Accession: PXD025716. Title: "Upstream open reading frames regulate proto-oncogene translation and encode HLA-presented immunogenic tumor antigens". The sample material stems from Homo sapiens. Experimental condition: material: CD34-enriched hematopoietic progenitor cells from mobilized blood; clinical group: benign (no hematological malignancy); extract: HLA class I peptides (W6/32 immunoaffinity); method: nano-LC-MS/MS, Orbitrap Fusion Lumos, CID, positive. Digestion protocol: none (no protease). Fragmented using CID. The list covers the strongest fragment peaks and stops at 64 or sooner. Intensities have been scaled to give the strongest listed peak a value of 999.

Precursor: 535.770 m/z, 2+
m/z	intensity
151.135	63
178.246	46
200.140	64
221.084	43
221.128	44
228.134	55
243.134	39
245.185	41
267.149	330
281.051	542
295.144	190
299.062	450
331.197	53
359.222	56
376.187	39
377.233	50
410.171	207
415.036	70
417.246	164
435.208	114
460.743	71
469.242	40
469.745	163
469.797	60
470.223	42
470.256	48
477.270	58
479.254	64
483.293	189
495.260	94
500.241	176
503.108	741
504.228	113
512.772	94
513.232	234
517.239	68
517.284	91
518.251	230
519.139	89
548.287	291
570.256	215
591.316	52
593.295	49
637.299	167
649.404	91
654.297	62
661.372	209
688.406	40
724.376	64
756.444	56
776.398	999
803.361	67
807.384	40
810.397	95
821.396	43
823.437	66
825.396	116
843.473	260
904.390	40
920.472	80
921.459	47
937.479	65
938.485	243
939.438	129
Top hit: FFDLMREI [0.99]
PTMs: none; Bonds covered: 6 of 7; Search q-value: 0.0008; Stretches of unproven order: none
Marked peaks:
151.135	63	unknown
178.246	46	unknown
200.140	64	unknown
221.084	43	unknown
221.128	44	unknown
228.134	55	unknown
243.134	39	y2-H2O
245.185	41	unknown
267.149	330	a2
281.051	542	unknown
295.144	190	b2
299.062	450	unknown
331.197	53	unknown
359.222	56	unknown
376.187	39	internal FDL
377.233	50	unknown
410.171	207	b3
415.036	70	unknown
417.246	164	y3
435.208	114	unknown
460.743	71	unknown
469.242	40	unknown
469.745	163	unknown
469.797	60	unknown
470.223	42	b7++
470.256	48	unknown
477.270	58	unknown
479.254	64	unknown
483.293	189	unknown
495.260	94	unknown
500.241	176	unknown
503.108	741	unknown
504.228	113	unknown
512.772	94	unknown
513.232	234	unknown
517.239	68	unknown
517.284	91	unknown
518.251	230	unknown
519.139	89	unknown
548.287	291	y4
570.256	215	unknown
591.316	52	unknown
593.295	49	unknown
637.299	167	unknown
649.404	91	unknown
654.297	62	b5
661.372	209	y5
688.406	40	unknown
724.376	64	unknown
756.444	56	unknown
776.398	999	y6
803.361	67	unknown
807.384	40	unknown
810.397	95	b6
821.396	43	unknown
823.437	66	unknown
825.396	116	unknown
843.473	260	unknown
904.390	40	unknown
920.472	80	unknown
921.459	47	unknown
937.479	65	unknown
938.485	243	unknown
939.438	129	b7